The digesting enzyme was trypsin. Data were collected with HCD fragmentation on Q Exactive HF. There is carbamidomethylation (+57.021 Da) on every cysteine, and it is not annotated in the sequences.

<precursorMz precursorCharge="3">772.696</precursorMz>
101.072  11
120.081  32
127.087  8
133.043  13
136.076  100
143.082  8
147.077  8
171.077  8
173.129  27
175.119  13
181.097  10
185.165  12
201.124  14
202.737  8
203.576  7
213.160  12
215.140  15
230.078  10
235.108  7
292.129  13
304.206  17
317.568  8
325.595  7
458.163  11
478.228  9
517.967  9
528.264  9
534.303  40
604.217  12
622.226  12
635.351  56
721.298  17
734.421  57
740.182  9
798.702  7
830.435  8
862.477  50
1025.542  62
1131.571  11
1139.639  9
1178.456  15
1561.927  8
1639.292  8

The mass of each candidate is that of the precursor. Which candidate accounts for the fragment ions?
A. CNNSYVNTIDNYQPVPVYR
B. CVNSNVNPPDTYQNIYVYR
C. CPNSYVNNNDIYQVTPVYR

C, namely CPNSYVNNNDIYQVTPVYR.

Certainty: 99%
Matched peaks: 101.072 -> imm Q, 133.043 -> a1, 136.076 -> imm Y, 173.129 -> VT-28 internal, 175.119 -> y1, 201.124 -> VT internal, 230.078 -> ND internal, 292.129 -> YQ internal, 458.163 -> NNND internal, 534.303 -> y4, 604.217 -> b5-18, 622.226 -> b5, 635.351 -> y5, 721.298 -> b6, 734.421 -> y6, 862.477 -> y7, 1025.542 -> y8, 1178.456 -> b10